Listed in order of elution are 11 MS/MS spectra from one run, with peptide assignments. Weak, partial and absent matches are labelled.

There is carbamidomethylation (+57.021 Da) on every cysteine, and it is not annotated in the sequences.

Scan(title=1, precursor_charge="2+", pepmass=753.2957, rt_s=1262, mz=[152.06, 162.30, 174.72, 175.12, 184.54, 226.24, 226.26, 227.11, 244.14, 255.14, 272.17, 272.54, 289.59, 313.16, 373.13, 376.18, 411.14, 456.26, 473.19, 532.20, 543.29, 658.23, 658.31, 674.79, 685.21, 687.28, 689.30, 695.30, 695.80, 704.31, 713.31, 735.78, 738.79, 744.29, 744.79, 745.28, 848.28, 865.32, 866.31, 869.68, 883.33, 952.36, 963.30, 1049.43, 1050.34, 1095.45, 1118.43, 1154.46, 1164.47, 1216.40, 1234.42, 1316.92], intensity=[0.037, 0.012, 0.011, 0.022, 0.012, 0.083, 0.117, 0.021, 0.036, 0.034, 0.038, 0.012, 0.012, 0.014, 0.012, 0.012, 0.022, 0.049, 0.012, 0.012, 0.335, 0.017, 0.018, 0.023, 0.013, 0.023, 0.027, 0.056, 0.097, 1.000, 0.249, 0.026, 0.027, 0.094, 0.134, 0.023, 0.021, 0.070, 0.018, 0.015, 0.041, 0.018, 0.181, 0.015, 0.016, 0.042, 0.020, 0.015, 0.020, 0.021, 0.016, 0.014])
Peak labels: 175.12 = y1 | 227.11 = b2-NH3 | 244.14 = b2 | 255.14 = y2-NH3 | 272.17 = y2 | 313.16 = b3-H3PO4 | 411.14 = b3 | 456.26 = y4 | 473.19 = b4-H3PO4 | 543.29 = y5 | 658.31 = y6 | 685.21 = b5 | 704.31 = precursor-H3PO4 2+ | 744.29 = precursor-H2O 2+ | 744.79 = precursor-H2O 2+ 13C | 848.28 = b6 | 865.32 = b7-H3PO4 | 952.36 = b8-H3PO4 | 963.30 = b7 | 1050.34 = b8 | 1095.45 = y9 | 1164.47 = y10-H3PO4 | 1216.40 = b10-H2O | 1234.42 = b10
Rank 1: SRS(ph)CNYDSPSPR - 99%
Mods: phosphorylation on S3; Precursor error: +0.2 ppm; Precursor neutral mass: 1504.577 Da

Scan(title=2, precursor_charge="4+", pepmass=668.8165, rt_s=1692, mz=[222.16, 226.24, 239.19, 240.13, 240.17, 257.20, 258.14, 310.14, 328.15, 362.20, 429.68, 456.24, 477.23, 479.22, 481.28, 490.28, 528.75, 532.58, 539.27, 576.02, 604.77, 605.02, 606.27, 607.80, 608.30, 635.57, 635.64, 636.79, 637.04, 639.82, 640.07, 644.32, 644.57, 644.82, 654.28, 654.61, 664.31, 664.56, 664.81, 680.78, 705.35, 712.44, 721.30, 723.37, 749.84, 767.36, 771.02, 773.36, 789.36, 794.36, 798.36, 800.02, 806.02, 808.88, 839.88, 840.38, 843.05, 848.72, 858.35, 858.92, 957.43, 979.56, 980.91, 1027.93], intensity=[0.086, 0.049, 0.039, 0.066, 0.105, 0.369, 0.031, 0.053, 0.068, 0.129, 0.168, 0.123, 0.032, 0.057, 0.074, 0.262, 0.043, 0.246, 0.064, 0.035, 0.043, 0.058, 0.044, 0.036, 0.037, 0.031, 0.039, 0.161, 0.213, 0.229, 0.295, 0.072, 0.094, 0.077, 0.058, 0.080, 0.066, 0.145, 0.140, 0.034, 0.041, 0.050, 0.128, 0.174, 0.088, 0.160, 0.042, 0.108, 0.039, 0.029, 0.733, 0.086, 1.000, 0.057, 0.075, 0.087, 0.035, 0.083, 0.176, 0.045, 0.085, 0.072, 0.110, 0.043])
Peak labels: 239.19 = b2-H2O | 240.17 = b2-NH3 | 257.20 = b2 | 258.14 = y2-NH3 | 310.14 = int(PTE-H2O) | 328.15 = int(PTE) | 362.20 = y3 | 429.68 = y7 2+ | 456.24 = int(KPTE) | 477.23 = y4 | 479.22 = y8 2+ | 490.28 = b9-H3PO4 2+ | 528.75 = y9 2+ | 532.58 = y14 3+ | 539.27 = b9 2+ | 604.77 = y21 4+ | 605.02 = y21 4+ 13C | 606.27 = y5 | 636.79 = y22 4+ | 637.04 = y22 4+ 13C | 644.32 = precursor-H3PO4 4+ | 644.57 = precursor-H3PO4 4+ 13C | 644.82 = precursor-H3PO4 4+ 13C2 | 654.28 = y17 3+ | 654.61 = y17 3+ 13C | 664.31 = precursor-H2O 4+ | 664.56 = precursor-NH3 4+ | 664.81 = precursor-NH3 4+ 13C | 712.44 = b6 | 721.30 = y6 | 749.84 = y13 2+ | 771.02 = b20 3+ | 789.36 = y14-H2O 2+ | 798.36 = y14 2+ | 806.02 = y21 3+ | 808.88 = b14 2+ | 839.88 = y15-H3PO4 2+ | 840.38 = y15-H3PO4 2+ 13C | 848.72 = y22 3+ | 957.43 = y8 | 979.56 = b9-H3PO4 | 980.91 = y17 2+
Rank 1: KKPTEKPST(ph)PPSEEVVHDEDSQK - 85% or KKPTEKPS(ph)TPPSEEVVHDEDSQK - 10%
Same sequence; the site is what is uncertain.
Mods: phosphorylation on T9; Precursor error: -0.3 ppm; Precursor neutral mass: 2671.237 Da

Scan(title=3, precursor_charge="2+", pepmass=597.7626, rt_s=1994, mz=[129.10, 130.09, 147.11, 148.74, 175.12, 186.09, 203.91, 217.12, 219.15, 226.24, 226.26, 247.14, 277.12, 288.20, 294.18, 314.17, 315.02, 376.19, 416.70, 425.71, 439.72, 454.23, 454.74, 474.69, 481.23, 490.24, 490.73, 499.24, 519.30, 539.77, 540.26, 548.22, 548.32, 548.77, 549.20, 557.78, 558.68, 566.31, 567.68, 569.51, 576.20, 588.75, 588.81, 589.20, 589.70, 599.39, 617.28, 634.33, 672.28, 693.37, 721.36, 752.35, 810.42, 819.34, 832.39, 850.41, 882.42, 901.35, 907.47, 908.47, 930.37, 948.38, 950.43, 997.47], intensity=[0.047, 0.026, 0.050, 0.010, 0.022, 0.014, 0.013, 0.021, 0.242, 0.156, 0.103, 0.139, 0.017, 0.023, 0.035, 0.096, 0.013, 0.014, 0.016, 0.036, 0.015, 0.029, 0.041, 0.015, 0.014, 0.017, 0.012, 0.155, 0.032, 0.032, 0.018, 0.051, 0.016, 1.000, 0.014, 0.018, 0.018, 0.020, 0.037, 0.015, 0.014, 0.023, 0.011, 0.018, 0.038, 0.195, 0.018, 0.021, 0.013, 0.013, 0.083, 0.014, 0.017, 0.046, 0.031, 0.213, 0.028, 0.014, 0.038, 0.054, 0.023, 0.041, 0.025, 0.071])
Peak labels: 129.10 = y1-H2O | 130.09 = y1-NH3 | 147.11 = y1 | 219.15 = a2 | 247.14 = b2 | 277.12 = int(FE) | 294.18 = y2 | 376.19 = b3 | 425.71 = y7-H3PO4 2+ | 474.69 = y7 2+ | 499.24 = y8-H3PO4 2+ | 519.30 = y4-H3PO4 | 548.22 = y8 2+ | 548.77 = precursor-H3PO4 2+ | 588.75 = precursor-H2O 2+ | 617.28 = y4 | 634.33 = y5-H3PO4 | 721.36 = y6-H3PO4 | 819.34 = y6 | 850.41 = y7-H3PO4 | 901.35 = b7 | 930.37 = y7-H2O | 948.38 = y7 | 950.43 = b8-H3PO4 | 997.47 = y8-H3PO4
Rank 1: VFESDRS(ph)FK - 99%
Mods: phosphorylation on S7; Precursor error: -1.0 ppm; From protein: (thale cress) hypothetical protein (At2g44600, A0A178VUY8); Species: Arabidopsis thaliana; Precursor neutral mass: 1193.511 Da

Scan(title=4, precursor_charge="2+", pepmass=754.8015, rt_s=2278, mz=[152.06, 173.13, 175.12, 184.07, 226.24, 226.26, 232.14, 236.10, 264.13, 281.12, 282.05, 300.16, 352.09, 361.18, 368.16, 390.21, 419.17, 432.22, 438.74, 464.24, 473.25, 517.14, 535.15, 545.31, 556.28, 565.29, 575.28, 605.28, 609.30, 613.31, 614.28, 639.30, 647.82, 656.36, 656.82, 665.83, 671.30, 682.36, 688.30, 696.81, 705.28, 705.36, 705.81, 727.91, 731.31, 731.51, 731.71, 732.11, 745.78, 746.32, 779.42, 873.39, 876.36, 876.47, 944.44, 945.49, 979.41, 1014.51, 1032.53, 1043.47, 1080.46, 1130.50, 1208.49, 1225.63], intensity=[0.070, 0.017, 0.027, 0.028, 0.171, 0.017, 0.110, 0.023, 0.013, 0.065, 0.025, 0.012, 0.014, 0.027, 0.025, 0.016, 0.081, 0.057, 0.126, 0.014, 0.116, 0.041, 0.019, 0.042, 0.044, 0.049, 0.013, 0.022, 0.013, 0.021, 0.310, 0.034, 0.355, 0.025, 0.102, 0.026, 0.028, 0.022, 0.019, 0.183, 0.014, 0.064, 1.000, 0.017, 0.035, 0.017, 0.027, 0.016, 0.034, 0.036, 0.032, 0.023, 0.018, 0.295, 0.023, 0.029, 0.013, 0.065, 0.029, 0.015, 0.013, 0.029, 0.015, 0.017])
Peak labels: 175.12 = y1 | 184.07 = b2-H3PO4 | 232.14 = y2 | 281.12 = b3-H3PO4 | 282.05 = b2 | 352.09 = int(PSS(ph)) | 361.18 = y3 | 368.16 = b4-H3PO4 | 390.21 = y7 2+ | 432.22 = y4 | 438.74 = y8 2+ | 473.25 = y9-H3PO4 2+ | 535.15 = b5-H3PO4 | 545.31 = y5 | 565.29 = y11-H3PO4 2+ | 605.28 = y11-H2O 2+ | 614.28 = y11 2+ | 671.30 = y12 2+ | 682.36 = y6 | 705.81 = precursor-H3PO4 2+ | 779.42 = y7 | 876.47 = y8 | 945.49 = y9-H3PO4 | 979.41 = b9-H3PO4 | 1032.53 = y10-H3PO4 | 1043.47 = y9 | 1130.50 = y10
Rank 1: S(ph)NPSS(ph)PPHLAEGR - 99%
Mods: phosphorylation on S1 and phosphorylation on S5; Precursor error: +1.8 ppm; Precursor neutral mass: 1507.588 Da

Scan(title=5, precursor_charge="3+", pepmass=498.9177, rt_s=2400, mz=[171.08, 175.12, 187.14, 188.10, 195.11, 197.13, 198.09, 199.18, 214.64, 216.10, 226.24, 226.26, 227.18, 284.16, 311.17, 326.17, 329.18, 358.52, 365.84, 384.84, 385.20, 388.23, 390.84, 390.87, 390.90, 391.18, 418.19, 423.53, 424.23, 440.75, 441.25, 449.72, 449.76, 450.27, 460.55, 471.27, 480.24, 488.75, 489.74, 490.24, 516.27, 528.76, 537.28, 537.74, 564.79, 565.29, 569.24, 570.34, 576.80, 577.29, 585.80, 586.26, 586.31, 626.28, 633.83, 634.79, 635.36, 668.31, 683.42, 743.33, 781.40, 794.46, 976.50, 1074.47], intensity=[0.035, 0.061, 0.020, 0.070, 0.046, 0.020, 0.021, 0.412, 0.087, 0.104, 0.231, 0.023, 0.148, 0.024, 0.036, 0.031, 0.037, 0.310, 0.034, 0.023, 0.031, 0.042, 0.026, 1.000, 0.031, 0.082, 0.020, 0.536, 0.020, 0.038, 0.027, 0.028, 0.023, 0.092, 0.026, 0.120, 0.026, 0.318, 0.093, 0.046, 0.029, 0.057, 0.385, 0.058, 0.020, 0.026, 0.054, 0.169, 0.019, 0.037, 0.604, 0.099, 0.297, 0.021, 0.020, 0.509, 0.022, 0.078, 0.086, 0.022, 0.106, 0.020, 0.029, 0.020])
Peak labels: 175.12 = y1 | 199.18 = a2 | 214.64 = y3 2+ | 227.18 = b2 | 391.18 = y9 3+ | 423.53 = y10 3+ | 488.75 = y8-H3PO4 2+ | 537.28 = y9-H3PO4 2+ | 537.74 = y8 2+ | 585.80 = y10-H3PO4 2+ | 586.26 = y9 2+ | 626.28 = y10-NH3 2+ | 634.79 = y10 2+ | 976.50 = y8-H3PO4 | 1074.47 = y8
Rank 1: LLPPPMNHS(ph)PRR - 90%
Mods: phosphorylation on S9; Precursor error: -0.9 ppm; Precursor neutral mass: 1493.731 Da

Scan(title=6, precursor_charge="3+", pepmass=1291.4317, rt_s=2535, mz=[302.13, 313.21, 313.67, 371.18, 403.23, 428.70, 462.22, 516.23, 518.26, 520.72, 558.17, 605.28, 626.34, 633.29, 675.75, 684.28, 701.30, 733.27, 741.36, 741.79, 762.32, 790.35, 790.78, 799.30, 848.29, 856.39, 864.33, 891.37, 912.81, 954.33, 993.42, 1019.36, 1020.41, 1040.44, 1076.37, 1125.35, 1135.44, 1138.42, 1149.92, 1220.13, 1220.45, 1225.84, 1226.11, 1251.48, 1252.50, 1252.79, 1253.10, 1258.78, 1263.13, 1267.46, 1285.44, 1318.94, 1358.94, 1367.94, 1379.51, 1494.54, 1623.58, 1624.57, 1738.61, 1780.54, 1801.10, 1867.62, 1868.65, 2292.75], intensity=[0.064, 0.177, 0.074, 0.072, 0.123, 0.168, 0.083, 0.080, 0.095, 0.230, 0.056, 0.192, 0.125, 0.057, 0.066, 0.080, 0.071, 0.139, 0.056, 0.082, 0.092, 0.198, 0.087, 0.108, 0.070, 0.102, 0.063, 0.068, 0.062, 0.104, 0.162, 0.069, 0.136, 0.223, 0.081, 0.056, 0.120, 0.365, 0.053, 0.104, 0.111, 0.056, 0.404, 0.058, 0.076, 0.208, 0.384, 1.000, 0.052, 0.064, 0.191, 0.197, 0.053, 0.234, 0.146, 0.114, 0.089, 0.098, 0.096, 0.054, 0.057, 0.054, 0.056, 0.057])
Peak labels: 313.21 = b2 | 313.67 = b5 2+ | 371.18 = b6 2+ | 403.23 = y3 | 428.70 = b7 2+ | 518.26 = y4 | 520.72 = b9-H3PO4 2+ | 558.17 = int(PDDDD) | 626.34 = b5 | 633.29 = y5 | 675.75 = b11 2+ | 684.28 = b12-H3PO4 2+ | 733.27 = b12 2+ | 741.36 = b6 | 741.79 = b13-H3PO4 2+ | 762.32 = y6 | 790.78 = b13 2+ | 799.30 = b14-H3PO4 2+ | 848.29 = b14 2+ | 856.39 = b7 | 891.37 = y7 | 912.81 = b15 2+ | 954.33 = b16-H3PO4 2+ | 1020.41 = y8 | 1040.44 = b9-H3PO4 | 1076.37 = b18-H3PO4 2+ | 1125.35 = b18 2+ | 1135.44 = y9 | 1138.42 = b9 | 1258.78 = precursor-H3PO4 3+ | 1285.44 = precursor-H2O 3+ | 1318.94 = y22-H3PO4 2+ | 1358.94 = y22-H2O 2+ | 1367.94 = y22 2+ | 1379.51 = y11 | 1494.54 = y12 | 1623.58 = y13 | 1624.57 = y13 13C | 1738.61 = y14 | 1780.54 = y29 2+ | 2292.75 = y18
Rank 1: RRPTDDDS(ph)DPDDDDET(ph)EDEDEDDEEEDDLDR - 99%
Mods: phosphorylation on S8 and phosphorylation on T16; Precursor error: +1.9 ppm; Precursor neutral mass: 3871.273 Da

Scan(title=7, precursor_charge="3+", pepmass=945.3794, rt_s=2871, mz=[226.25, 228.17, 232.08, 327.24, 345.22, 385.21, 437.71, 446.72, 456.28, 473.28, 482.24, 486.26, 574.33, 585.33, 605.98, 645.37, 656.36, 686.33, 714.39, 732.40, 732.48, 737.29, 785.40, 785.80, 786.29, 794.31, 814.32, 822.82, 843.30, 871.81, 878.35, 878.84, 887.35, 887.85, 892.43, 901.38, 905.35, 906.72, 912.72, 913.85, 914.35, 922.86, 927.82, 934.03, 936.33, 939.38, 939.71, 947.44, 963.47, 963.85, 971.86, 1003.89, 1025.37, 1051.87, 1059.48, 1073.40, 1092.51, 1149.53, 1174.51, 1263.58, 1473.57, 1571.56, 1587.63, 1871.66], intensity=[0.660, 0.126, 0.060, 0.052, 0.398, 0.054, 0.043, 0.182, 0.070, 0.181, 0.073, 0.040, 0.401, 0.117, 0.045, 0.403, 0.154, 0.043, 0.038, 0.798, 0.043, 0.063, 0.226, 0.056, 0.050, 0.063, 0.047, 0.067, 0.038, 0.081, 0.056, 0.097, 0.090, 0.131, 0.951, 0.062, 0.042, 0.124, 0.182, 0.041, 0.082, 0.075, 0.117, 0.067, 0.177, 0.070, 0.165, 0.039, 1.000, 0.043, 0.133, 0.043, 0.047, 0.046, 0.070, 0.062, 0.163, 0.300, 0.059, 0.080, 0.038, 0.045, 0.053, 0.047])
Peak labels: 228.17 = b2 | 232.08 = int(AC) | 327.24 = b3 | 345.22 = y3 | 437.71 = y8-H2O 2+ | 446.72 = y8 2+ | 456.28 = b4 | 473.28 = y4 | 482.24 = y9 2+ | 486.26 = int(KVEE) | 574.33 = y5 | 585.33 = b5 | 645.37 = y6 | 656.36 = b6 | 714.39 = y7-H2O | 732.40 = y7 | 737.29 = b13-H3PO4 2+ | 785.40 = b7 | 794.31 = b14-H3PO4 2+ | 822.82 = b15-H3PO4 2+ | 843.30 = b14 2+ | 871.81 = b15 2+ | 887.35 = b16-H3PO4 2+ | 887.85 = b16-H3PO4 2+ 13C | 892.43 = y8 | 912.72 = precursor-H3PO4 3+ | 927.82 = b16-NH3 2+ | 936.33 = b16 2+ | 939.38 = precursor-H2O 3+ | 939.71 = precursor-NH3 3+ | 963.47 = y9 | 971.86 = b17 2+ | 1025.37 = y18 2+ | 1051.87 = b18 2+ | 1059.48 = b9 | 1092.51 = y10 | 1149.53 = y11 | 1174.51 = b10 | 1263.58 = y12 | 1473.57 = b13-H3PO4 | 1571.56 = b13 | 1587.63 = b14-H3PO4 | 1871.66 = b16
Rank 1: VKVEEAECNDS(ph)DDNGEACSATQGLR - 99%
Mods: phosphorylation on S11; Precursor error: -0.2 ppm; Precursor neutral mass: 2833.116 Da

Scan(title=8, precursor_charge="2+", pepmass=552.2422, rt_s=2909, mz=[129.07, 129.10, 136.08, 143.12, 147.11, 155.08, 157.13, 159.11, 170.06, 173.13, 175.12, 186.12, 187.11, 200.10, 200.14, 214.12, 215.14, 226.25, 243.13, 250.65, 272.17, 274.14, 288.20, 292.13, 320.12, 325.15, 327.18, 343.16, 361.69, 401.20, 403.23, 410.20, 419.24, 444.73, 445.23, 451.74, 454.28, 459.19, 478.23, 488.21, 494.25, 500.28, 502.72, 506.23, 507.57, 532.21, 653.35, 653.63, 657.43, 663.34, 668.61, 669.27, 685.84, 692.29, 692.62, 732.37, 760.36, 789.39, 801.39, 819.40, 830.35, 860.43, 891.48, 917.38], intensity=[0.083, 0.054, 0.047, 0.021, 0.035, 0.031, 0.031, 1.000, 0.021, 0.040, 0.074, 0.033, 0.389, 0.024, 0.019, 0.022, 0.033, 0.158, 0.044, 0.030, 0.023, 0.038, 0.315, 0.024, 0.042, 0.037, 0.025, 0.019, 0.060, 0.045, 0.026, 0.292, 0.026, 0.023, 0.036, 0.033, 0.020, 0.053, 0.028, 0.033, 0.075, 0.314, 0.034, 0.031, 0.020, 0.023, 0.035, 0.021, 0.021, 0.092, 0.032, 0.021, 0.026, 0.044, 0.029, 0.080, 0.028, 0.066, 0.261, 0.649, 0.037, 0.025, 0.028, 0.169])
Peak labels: 136.08 = imm. Y | 159.11 = a2 | 175.12 = y1 | 187.11 = b2 | 250.65 = y4 2+ | 274.14 = b3 | 288.20 = y2 | 343.16 = b4-H3PO4 | 403.23 = y3 | 410.20 = y7-H3PO4 2+ | 459.19 = y7 2+ | 500.28 = y4 | 506.23 = b5-H3PO4 | 663.34 = y5 | 732.37 = y6-H3PO4 | 819.40 = y7-H3PO4 | 830.35 = y6 | 917.38 = y7
Rank 1: SVSS(ph)YPDLR - 99%
Mods: phosphorylation on S4; Precursor error: +0.2 ppm; Precursor neutral mass: 1102.470 Da

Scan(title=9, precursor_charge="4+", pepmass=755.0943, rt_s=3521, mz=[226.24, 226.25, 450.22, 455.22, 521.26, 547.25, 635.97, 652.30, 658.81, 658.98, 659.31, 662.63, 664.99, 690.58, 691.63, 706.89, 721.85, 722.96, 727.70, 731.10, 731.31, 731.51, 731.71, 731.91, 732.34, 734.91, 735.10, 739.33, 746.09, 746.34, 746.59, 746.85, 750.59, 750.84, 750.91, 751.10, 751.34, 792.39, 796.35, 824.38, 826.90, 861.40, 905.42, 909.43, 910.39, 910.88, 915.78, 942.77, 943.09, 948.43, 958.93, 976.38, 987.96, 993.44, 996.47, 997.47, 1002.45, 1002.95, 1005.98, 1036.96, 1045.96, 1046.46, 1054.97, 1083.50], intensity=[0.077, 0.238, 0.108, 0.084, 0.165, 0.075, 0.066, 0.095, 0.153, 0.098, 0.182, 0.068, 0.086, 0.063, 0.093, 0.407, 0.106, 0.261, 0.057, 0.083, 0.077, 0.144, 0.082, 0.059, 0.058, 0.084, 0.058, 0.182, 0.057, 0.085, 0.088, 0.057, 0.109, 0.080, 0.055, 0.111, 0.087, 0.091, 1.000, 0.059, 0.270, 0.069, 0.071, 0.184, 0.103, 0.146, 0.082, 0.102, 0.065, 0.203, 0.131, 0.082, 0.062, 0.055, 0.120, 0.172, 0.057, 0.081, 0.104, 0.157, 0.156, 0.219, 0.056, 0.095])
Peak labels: 450.22 = y4 | 455.22 = y9 2+ | 521.26 = y5 | 547.25 = b5 | 652.30 = y6 | 658.81 = b13 2+ | 659.31 = b13 2+ 13C | 739.33 = y7 | 750.59 = precursor-H2O 4+ | 750.84 = precursor-NH3 4+ | 751.10 = precursor-NH3 4+ 13C | 792.39 = b16 2+ | 796.35 = y8 | 824.38 = y25 3+ | 826.90 = b17-H3PO4 2+ | 905.42 = y27 3+ | 909.43 = y9 | 948.43 = y28 3+ | 958.93 = b19-H2O 2+ | 996.47 = y10 | 1002.45 = b20-H2O 2+ | 1002.95 = b20-H2O 2+ 13C | 1005.98 = b21-H3PO4 2+ | 1045.96 = b21-H2O 2+ | 1046.46 = b21-NH3 2+ | 1054.97 = b21 2+ | 1083.50 = y11
Rank 1: SSESRPGPSTSSRPGLS(ph)PSSSIGSMASSEK - 90%
Mods: phosphorylation on S17; Precursor error: +1.2 ppm; Precursor neutral mass: 3016.348 Da

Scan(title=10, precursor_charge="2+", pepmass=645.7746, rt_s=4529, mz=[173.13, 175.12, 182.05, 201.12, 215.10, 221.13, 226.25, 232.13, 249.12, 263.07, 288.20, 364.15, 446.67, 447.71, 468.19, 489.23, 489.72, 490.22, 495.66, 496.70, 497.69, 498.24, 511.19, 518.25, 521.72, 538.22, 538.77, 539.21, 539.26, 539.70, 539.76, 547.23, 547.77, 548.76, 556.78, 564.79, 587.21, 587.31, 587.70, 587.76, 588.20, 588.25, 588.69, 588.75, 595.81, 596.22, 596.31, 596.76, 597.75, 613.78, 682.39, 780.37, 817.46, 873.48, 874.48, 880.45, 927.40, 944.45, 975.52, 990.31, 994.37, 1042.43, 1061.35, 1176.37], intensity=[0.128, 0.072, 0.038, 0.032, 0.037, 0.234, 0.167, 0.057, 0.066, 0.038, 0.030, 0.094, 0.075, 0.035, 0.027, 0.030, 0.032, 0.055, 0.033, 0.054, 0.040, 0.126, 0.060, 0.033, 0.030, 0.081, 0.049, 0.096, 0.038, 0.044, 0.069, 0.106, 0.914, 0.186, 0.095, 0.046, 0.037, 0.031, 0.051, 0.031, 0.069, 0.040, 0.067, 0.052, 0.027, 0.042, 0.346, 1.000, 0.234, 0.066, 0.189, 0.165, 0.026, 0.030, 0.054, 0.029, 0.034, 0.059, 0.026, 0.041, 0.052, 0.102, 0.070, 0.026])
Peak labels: 175.12 = y1 | 221.13 = a2 | 249.12 = b2 | 288.20 = y2 | 364.15 = b3 | 511.19 = b4 | 521.72 = y8 2+ | 613.78 = precursor-CH4SO 2+ | 682.39 = y6-H3PO4 | 780.37 = y6 | 927.40 = y7 | 944.45 = y8-H3PO4 | 1042.43 = y8
Rank 1: TFDM(ox)PDS(ph)LIR - 99%
Mods: oxidation on M4 and phosphorylation on S7; Precursor error: -1.3 ppm; Precursor neutral mass: 1289.535 Da

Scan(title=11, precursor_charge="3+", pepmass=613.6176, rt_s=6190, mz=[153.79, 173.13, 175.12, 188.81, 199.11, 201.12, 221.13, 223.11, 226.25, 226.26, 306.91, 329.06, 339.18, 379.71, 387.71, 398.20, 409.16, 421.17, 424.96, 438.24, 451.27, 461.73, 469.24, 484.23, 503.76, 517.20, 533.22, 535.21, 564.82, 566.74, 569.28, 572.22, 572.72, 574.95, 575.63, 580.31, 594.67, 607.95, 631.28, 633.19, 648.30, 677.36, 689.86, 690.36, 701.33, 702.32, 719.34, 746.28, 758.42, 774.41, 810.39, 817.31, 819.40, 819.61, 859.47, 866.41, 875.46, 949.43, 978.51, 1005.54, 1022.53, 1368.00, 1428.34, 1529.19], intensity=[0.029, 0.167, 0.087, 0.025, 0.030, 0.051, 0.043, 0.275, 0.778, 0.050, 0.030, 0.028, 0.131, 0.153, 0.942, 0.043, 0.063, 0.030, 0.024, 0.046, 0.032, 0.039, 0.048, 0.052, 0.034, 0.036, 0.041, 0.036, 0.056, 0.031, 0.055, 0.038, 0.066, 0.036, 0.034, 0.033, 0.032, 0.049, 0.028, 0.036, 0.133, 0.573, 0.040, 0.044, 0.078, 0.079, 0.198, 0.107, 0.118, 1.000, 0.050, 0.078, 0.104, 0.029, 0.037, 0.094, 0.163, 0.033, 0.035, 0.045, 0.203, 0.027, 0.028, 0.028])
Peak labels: 175.12 = y1 | 199.11 = int(TP) | 339.18 = y5 2+ | 387.71 = y6 2+ | 421.17 = b4-H3PO4 | 438.24 = y7 2+ | 451.27 = y3 | 535.21 = b5-H3PO4 | 580.31 = y4 | 633.19 = b5 | 648.30 = b6-H3PO4 | 677.36 = y5 | 719.34 = b7-H3PO4 | 746.28 = b6 | 774.41 = y6 | 817.31 = b7 | 866.41 = b8-H3PO4 | 875.46 = y7 | 1022.53 = y8
Rank 1: S(ph)YSTNLAFTPPEYLR - 65% or SYS(ph)TNLAFTPPEYLR - 25% or SYST(ph)NLAFTPPEYLR - 10%
Same sequence; the site is what is uncertain.
Precursor neutral mass: 1837.831 Da

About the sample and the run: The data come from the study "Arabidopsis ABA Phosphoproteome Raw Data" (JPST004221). Origin (species): Arabidopsis thaliana. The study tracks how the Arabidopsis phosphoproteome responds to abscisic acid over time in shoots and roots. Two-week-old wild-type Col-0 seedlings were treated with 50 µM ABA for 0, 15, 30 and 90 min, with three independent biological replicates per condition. Experimental condition: strain: Col-0; genotype: wild type; material: root; treatment: abscisic acid (ABA); dose: 50 µM; time: 0 min; extract: phosphopeptide enrichment (HAMMOC). Digested with trypsin. Spectra from Q Exactive, fragmentation method HCD.